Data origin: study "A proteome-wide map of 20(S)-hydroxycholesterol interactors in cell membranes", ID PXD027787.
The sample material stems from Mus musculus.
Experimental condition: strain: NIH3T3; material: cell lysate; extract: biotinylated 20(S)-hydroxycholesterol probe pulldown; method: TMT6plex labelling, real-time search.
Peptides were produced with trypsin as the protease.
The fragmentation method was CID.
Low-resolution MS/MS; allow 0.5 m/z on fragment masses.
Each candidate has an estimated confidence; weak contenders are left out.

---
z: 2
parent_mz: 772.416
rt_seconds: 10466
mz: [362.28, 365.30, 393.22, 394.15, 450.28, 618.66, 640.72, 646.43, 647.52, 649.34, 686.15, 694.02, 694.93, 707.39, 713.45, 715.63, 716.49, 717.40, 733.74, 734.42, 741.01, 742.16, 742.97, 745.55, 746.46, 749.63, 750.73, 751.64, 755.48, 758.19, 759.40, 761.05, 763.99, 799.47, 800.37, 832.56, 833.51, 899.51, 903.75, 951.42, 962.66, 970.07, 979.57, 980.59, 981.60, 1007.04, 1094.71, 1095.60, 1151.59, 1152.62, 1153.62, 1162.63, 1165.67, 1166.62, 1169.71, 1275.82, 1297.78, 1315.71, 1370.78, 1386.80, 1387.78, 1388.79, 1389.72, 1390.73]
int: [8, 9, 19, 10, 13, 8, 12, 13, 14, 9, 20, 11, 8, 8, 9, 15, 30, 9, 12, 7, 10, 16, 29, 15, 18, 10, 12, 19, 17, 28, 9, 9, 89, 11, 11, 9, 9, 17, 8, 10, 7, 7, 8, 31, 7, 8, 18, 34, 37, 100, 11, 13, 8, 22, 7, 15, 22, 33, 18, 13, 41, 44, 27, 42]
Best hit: (+229.16)-YGPVVSFWFGR
Reliability: 0.99
Close rivals: n/a
PTMs: a TMT 6/10/11-plex tag on the N-terminus
Molecular formula: C74[13C]4H107N16[15N]O16
Matched intensity: 14%
Protein: Cytochrome P450 20A1 (Cyp20a1, Q8BKE6)
Protein's organism: Mus musculus
Measured neutral mass: 1542.817 Da
Order not shown by the fragments: P3-V4, F7-W8, F9-R11
Peak labels:
| m/z | ion |
|---|---|
| 1151.59 | y10 |
| 393.22 | b1 |
| 1094.71 | y9 |
| 745.55 | b5 |
| 450.28 | b2 |
| 646.43 | b4 |
| 799.47 | y6 |
| 832.56 | b6 |
| 365.30 | a1 |
| 1165.67 | b8 |
| 362.28 | y3-NH3 |
| 962.66 | b7-NH3 |